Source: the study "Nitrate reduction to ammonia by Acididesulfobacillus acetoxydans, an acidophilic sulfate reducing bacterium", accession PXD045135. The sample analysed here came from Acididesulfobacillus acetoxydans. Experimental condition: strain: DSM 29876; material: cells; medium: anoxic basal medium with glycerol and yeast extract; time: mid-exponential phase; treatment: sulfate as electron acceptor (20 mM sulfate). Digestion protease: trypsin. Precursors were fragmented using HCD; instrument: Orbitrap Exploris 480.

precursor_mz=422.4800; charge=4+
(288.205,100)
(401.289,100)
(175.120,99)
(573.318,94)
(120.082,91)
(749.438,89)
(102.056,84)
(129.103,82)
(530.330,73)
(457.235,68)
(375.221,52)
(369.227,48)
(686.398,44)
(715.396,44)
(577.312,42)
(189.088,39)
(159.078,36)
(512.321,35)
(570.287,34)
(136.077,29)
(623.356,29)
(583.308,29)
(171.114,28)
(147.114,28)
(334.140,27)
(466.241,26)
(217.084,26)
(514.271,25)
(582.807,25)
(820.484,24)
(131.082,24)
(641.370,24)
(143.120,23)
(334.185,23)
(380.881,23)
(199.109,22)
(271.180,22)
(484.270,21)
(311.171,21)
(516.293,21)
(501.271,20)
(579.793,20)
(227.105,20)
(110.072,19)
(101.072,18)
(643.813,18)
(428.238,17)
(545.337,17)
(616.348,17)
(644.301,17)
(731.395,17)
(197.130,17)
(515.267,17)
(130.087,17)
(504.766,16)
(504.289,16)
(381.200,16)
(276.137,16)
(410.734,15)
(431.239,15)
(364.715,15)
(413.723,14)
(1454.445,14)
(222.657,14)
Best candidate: SETRKPMTPEELLR (strong)
Molecular formula: C71H123N21O24S
Theoretical neutral mass: 1685.8771 Da
Precursor mass error: +8.2 ppm
Explained intensity: 34%
Cleavages seen: 6 of 13
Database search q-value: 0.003
Protein: Tyrosine--tRNA ligase (tyrS, A0A8S0XV30)
Protein positions: 147-160
Observed mass: 1685.891 Da
Identified fragments: Imm-E (102.056) | y1 (175.120) | a2 (189.088) | b2 (217.084) | y2-NH3 (271.180) | y2 (288.205) | y3 (401.289) | b8-H2O++ (457.235) | b8++ (466.241) | y4-H2O (512.321) | y4 (530.330) | b10-H2O++ (570.287) | y5-H2O (641.370) | b11++ (643.813)